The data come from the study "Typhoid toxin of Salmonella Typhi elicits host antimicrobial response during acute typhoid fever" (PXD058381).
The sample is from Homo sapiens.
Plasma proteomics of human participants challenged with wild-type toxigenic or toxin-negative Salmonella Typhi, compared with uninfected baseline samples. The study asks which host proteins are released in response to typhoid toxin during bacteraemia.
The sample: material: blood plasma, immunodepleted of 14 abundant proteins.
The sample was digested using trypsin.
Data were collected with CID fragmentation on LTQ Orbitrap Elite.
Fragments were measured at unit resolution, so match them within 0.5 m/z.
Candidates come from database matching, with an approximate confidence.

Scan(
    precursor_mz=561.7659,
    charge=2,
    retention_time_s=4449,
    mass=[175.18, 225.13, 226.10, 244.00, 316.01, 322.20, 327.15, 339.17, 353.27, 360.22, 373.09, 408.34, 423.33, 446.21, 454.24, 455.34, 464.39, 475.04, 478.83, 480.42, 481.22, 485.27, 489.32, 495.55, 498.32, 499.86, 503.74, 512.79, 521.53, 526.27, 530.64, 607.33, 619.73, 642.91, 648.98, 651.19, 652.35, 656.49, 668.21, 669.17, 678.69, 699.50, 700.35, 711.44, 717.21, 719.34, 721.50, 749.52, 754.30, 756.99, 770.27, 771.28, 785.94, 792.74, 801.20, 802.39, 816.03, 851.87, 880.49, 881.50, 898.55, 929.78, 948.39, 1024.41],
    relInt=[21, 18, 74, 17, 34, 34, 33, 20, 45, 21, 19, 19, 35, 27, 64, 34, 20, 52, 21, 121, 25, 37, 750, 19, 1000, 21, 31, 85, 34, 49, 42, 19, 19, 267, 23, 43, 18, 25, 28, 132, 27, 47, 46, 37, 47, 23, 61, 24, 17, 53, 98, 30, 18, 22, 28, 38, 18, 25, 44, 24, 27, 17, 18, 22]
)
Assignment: [+27.9949]-VPQTDMTFR
Reliability: strong
PTMs: formylation on the N-terminus; Theoretical neutral mass: 1121.5175 Da; Precursor error: -0.3 ppm; Explained intensity: 54%; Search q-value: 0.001; From protein: Apolipoprotein B-100 (APOB, P04114); Residues: 1216-1224; Species: Homo sapiens; Observed mass: 1121.517 Da; Residues whose order the peaks leave open: D5-M6
Fragment annotation: 175.18 [y1]; 322.20 [y2]; 423.33 [y3]; 669.17 [y5]; 770.27 [y6]; 898.55 [y7]; 498.32 [y8(2+)]; 353.27 [b3]; 454.24 [b4]; 880.49 [y7-18]; 489.32 [y8-18(2+)]; 771.28 [y6 isotope]